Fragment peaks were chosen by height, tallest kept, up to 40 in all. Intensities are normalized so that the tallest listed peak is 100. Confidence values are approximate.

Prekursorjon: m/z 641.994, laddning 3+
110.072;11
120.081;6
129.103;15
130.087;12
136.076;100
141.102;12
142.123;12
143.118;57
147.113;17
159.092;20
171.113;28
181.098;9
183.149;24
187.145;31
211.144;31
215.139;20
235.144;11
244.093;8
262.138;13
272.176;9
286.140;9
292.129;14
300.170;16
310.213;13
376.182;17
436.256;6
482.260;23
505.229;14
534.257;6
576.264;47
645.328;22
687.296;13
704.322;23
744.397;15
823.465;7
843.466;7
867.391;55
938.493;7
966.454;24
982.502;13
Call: ITPLVGDYVVYQAENDK
Assignment confidence: 99%
Competing matches: none
Modified residues: none
Elemental formula: C87H134N20O29
Backbone bonds with an ion: 9 of 16
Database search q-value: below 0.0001
Source protein: Small ribosomal subunit biogenesis GTPase RsgA (rsgA, O34530)
Observed mass: 1922.960 Da
Labelled peaks:
129.10	y1-H2O
130.09	y1-NH3
136.08	imm(Y)
147.11	y1
183.15	PL-CO internal
187.15	a2
211.14	PL internal
215.14	b2
244.09	EN internal
262.14	y2
292.13	YQ internal
310.21	PLV internal
376.18	y3
482.26	PLVGD internal
505.23	y4
576.26	y5
645.33	PLVGDY internal
687.30	y6-NH3
704.32	y6
867.39	y7
966.45	y8

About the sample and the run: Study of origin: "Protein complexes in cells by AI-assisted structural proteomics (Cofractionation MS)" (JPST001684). The analysed material came from Bacillus subtilis subsp. subtilis str. 168. The protein sample was treated with trypsin for digestion. Note that the instrument was Q Exactive.